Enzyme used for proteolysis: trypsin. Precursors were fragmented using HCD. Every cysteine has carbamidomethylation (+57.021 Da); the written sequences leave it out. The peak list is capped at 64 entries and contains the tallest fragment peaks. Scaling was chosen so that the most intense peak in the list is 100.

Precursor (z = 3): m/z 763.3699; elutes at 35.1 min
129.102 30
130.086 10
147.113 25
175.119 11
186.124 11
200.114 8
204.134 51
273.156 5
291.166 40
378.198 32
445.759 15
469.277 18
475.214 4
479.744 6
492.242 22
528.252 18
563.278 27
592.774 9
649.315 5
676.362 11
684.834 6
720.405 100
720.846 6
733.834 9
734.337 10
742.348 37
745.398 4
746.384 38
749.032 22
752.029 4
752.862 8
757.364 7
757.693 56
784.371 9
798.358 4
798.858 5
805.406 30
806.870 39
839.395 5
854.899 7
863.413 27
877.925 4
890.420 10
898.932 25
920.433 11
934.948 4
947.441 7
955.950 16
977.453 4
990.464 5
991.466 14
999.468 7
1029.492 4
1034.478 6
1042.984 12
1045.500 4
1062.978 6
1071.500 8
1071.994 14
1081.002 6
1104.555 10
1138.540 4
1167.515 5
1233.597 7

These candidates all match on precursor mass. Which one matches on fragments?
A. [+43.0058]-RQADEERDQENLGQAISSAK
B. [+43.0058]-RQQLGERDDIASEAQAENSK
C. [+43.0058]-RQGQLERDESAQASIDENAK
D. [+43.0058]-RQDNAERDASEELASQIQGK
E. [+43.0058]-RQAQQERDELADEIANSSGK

Candidate E.

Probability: 99%
Annotation:
129.102 y1-H2O
130.086 y1-NH3
147.113 y1
186.124 y2-H2O
200.114 b1
204.134 y2
273.156 y3-H2O
291.166 y3
378.198 y4
475.214 y5-NH3
492.242 y5
528.252 b8++
563.278 y6
592.774 b9++
649.315 b10++
676.362 y7
684.834 b11++
733.834 b12-NH3++
734.337 b12-NH3++ isotope
742.348 b12++
752.862 y14++
757.364 precursor-H2O+++
757.693 precursor-NH3+++
784.371 b6
798.358 b13-NH3++
798.858 b13-NH3++ isotope
805.406 y8
806.870 b13++
854.899 b14-NH3++
863.413 b14++
890.420 b15-NH3++
898.932 b15++
920.433 y9
947.441 b16-NH3++
955.950 b16++
990.464 b17-H2O++
991.466 y10
999.468 b17++
1034.478 b18-NH3++
1042.984 b18++
1062.978 b19-NH3++
1071.500 b19++
1071.994 b19++ isotope
1104.555 y11
1167.515 b9-NH3
1233.597 y12